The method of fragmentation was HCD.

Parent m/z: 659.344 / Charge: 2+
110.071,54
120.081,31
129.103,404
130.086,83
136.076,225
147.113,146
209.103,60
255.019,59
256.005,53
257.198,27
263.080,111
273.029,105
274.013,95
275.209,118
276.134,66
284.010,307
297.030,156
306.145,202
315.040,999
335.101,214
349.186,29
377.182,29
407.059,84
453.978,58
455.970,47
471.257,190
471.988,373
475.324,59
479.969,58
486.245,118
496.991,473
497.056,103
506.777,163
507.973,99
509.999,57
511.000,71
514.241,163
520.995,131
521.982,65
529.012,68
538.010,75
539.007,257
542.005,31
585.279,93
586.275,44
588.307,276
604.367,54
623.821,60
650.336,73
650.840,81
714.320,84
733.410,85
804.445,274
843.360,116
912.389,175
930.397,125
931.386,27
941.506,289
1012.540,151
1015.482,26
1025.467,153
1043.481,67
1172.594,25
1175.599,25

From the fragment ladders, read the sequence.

For precursor m/z 659.344 and charge 2+: neutral mass 1316.673 Da.

y fragments, read from the C-terminus, starting with one water and one proton (19.018):
y1 147.113: +128.095 = K
y2 275.209: +128.096 = K
y4 475.324: +200.115 = perhaps L/I + S, or T + V (order unknown)
y5 604.367: +129.043 = E
y6 733.410: +129.043 = E
y7 804.445: +71.035 = A
y8 941.506: +137.061 = H
y9 1012.540: +71.034 = A
y10 1175.599: +163.059 = Y
Gap from the last y ion to MH+: 142.08 = possibly A + A

Start at 1.007 (a proton) and follow the b series from the N-terminus:
b ion 306.145: +305.138 = an open gap
b ion 377.182: +71.037 = A
b ion 514.241: +137.059 = H
b ion 585.279: +71.038 = A
b ion 714.320: +129.041 = E
b ion 843.360: +129.040 = E
b ion 930.397: +87.037 = S
b ion 1043.481: +113.084 = L/I
End of the b ladder to MH+ - H2O: 256.19 = possibly K + K

What the steps support is <142.08>YAHAEESLKK; they leave the rest open. Leu and Ile weigh the same, so both are written L.

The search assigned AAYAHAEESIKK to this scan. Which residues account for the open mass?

AA accounts for the 142.08 gap (calc. 142.074).
The whole peptide comes to 1316.672 Da, against 1316.673 measured.

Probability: 0.99
Peak labels:
129.10,y1-H2O
941.51,y8
588.31,y10++
804.45,y7
136.08,immonium Y
306.15,b3
471.26,y8++
912.39,b9-H2O
506.78,y9++
514.24,b5
1025.47,b10-H2O
1012.54,y9
147.11,y1
930.40,b9
275.21,y2
486.25,a5
843.36,b8
585.28,b6
733.41,y6
714.32,b7
130.09,y1-NH3
650.84,precursor-H2O++ isotope
650.34,precursor-H2O++
1043.48,b10
623.82,y11++
209.10,AH internal
475.32,y4
110.07,immonium H
604.37,y5
349.19,a4
377.18,b4
257.20,y2-H2O
1015.48,a10
1175.60,y10